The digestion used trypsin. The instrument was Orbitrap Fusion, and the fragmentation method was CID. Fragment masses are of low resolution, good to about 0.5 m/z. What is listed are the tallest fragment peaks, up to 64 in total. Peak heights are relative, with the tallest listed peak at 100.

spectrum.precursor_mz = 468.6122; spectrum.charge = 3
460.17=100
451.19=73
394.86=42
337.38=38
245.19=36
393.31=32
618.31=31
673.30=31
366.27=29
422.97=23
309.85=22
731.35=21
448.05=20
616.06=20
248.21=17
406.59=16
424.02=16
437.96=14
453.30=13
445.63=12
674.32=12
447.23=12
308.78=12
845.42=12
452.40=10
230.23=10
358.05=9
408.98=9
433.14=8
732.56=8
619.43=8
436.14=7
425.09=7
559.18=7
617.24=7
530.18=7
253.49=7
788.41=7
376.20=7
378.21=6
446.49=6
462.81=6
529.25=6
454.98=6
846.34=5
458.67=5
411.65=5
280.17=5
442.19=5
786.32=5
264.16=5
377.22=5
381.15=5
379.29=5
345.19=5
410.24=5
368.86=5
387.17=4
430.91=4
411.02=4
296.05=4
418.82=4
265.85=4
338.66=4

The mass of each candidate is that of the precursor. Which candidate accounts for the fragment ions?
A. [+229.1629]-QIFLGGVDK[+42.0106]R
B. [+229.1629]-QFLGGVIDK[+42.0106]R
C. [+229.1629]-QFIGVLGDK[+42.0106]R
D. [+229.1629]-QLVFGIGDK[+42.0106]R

A; [+229.1629]-QIFLGGVDK[+42.0106]R.

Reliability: almost certain
Fragment ions: 308.78: y5^2; 337.38: y6^2; 345.19: y2; 358.05: b1; 366.27: b4^2; 394.86: b5^2; 442.19: y3-H2O; 453.30: b2-H2O; 460.17: y3; 559.18: y4; 618.31: b3; 619.43: b3 M+1; 673.30: y6; 674.32: y6 M+1; 731.35: b4; 786.32: y7; 788.41: b5; 845.42: b6; 846.34: b6 M+1